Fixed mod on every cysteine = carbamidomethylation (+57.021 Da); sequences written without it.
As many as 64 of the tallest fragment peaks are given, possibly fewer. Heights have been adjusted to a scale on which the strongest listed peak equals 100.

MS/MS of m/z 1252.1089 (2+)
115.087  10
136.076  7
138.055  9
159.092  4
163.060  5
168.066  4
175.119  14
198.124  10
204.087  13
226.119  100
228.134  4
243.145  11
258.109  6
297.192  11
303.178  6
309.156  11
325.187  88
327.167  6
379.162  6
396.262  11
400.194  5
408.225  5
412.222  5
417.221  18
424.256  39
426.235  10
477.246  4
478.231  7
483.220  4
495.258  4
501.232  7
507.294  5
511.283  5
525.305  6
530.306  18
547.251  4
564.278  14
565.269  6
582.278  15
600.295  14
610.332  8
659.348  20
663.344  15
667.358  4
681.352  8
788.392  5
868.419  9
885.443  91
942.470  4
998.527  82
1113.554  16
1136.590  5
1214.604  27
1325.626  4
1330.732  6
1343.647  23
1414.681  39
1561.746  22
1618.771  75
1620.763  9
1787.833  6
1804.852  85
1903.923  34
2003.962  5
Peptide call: SSTPQVVWGFAETDLPEEINQR (99%)
PTMs: none
Error: +0.2 ppm
Bonds covered: 17 of 21
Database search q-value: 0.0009
Protein match: Sister chromatid cohesion protein DCC1 (LOC118277528, A0A9R0EQI0)
Position in protein: 352-373
Precursor neutral mass: 2502.203 Da
Stretches of unproven order: S1-Q5
Identified fragments:
| m/z | ion |
|---|---|
| 159.092 | imm(W) |
| 175.119 | y1 |
| 198.124 | int. PQ-CO |
| 226.119 | int. PQ |
| 228.134 | int. QV |
| 258.109 | b3-H2O |
| 303.178 | y2 |
| 309.156 | int. TPQ-H2O |
| 325.187 | int. PQV |
| 327.167 | int. TPQ |
| 400.194 | y3-NH3 |
| 417.221 | y3 |
| 424.256 | int. PQVV |
| 426.235 | int. TPQV |
| 483.220 | b5-H2O |
| 501.232 | b5 |
| 530.306 | y4 |
| 600.295 | b6 |
| 610.332 | int. PQVVW |
| 659.348 | y5 |
| 667.358 | int. PQVVWG |
| 681.352 | b7-H2O |
| 788.392 | y6 |
| 868.419 | b8-NH3 |
| 885.443 | b8 |
| 942.470 | b9 |
| 998.527 | y8 |
| 1113.554 | y9 |
| 1214.604 | y10 |
| 1325.626 | y11-H2O |
| 1343.647 | y11 |
| 1414.681 | y12 |
| 1561.746 | y13 |
| 1618.771 | b15 |
| 1787.833 | y15-NH3 |
| 1804.852 | y15 |
| 1903.923 | y16 |

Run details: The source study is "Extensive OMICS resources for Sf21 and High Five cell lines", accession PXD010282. The study covers Spodoptera frugiperda and Trichoplusia ni. Recorded for this sample: strain: Sf21; material: cells; extract: tryptic peptides, high pH reversed-phase prefractionated; method: MaxQuant Andromeda peak list, HCD FTMS. Proteolysis was carried out with trypsin. Charge deconvolution was applied to those fragments whose charge was readable.